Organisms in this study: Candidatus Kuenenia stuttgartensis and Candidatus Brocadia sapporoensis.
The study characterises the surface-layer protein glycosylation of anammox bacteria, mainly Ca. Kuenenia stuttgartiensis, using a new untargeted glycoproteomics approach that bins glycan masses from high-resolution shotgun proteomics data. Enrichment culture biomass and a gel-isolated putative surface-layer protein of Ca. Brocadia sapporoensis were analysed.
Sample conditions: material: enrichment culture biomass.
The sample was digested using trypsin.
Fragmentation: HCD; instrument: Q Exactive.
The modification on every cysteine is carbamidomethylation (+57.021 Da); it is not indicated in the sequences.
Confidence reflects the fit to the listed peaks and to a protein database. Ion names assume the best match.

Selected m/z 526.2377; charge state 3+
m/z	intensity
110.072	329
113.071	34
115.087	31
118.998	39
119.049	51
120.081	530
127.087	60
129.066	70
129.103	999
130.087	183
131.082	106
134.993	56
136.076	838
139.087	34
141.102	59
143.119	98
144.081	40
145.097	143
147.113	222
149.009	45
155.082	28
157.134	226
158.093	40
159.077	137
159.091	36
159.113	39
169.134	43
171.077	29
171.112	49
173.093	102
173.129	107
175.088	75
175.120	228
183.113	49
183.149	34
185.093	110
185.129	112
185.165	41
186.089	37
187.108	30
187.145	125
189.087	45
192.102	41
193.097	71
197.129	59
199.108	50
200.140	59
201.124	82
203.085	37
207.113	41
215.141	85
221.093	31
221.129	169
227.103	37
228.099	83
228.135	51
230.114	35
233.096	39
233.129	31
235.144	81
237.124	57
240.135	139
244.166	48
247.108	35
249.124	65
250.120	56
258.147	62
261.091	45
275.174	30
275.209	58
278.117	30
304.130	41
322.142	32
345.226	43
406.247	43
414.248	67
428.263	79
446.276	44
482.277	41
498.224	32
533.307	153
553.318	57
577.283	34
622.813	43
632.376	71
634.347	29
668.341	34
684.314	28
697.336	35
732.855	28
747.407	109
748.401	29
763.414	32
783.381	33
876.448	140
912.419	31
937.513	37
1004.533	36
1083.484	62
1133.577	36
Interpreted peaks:
- 147.113: y1 +K
- 275.209: y2 +K
- 406.247: y3 +M
- 553.318: y4 +F
- 668.341: y5 +D
- 783.381: y6 +N(deam)
- 912.419: y7 +E
- 1083.484: y9 +GN
- 159.077: b2 +TG
- 322.142: b3 +Y
- 129.103: y1-H2O
- 130.087: y1-NH3
- 304.130: b3-H2O
- 131.082: a2
- 230.114: TAG internal
- 120.081: immonium F
- 136.076: immonium Y
Top hit: TGYTAGNEN(deam)DFMKK [probable]
Modified residues: deamidation on N9; Molecular formula: C67H101N17O25S; Calculated monoisotopic mass: 1575.6875 Da; Mass error: +2.4 ppm; Protein's organism: Kuenenia stuttgartiensis; Residues the ladder does not order: T1-G2, T4-A5, G6-N7